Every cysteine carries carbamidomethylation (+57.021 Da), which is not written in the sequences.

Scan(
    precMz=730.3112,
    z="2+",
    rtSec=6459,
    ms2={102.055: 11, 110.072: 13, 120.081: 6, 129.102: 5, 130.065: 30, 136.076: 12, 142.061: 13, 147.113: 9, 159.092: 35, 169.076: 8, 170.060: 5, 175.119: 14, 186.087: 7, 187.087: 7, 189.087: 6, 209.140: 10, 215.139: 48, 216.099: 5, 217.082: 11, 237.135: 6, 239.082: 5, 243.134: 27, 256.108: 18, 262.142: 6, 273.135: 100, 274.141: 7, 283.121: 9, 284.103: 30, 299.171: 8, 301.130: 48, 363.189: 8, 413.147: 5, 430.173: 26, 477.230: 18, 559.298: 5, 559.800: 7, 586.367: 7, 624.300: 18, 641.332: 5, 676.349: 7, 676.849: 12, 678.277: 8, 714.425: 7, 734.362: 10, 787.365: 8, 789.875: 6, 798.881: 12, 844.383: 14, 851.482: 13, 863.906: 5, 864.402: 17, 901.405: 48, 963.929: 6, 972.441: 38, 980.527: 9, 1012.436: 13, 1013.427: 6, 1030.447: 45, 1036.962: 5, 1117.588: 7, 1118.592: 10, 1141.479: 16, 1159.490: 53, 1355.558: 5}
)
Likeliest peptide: NWEEGGYFNTDK
Confidence in the match: high, 99%
Could also be: none
Mods: none
Calculated monoisotopic mass: 1458.6052 Da
Share of listed intensity explained: 57%
Cleavages seen: 10 of 11
Protein: Fatty acid CoA ligase Acsl3 (ACSL3, O95573)
Protein positions: 510-521
Measured neutral mass: 1458.608 Da
Interpreted peaks: 147.113 y1, 262.142 y2, 363.189 y3, 477.230 y4, 624.300 y5, 787.365 y6, 844.383 y7, 901.405 y8, 1030.447 y9, 1159.490 y10, 301.130 b2, 430.173 b3, 129.102 y1-H2O, 1012.436 y9-H2O, 1013.427 y9-NH3, 1141.479 y10-H2O, 283.121 b2-H2O, 284.103 b2-NH3, 413.147 b3-NH3, 273.135 a2, 189.087 TD-CO internal, 216.099 NT internal, 217.082 TD internal, 102.055 immonium E, 120.081 immonium F, 136.076 immonium Y, 159.092 immonium W

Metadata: The sample comes from Homo sapiens. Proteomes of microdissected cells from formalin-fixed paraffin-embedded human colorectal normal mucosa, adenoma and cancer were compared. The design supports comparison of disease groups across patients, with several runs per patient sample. Sample details: material: colorectal tissue, microdissected cells (FFPE); clinical group: cancer. The protease used was trypsin. MS/MS fragmentation: HCD.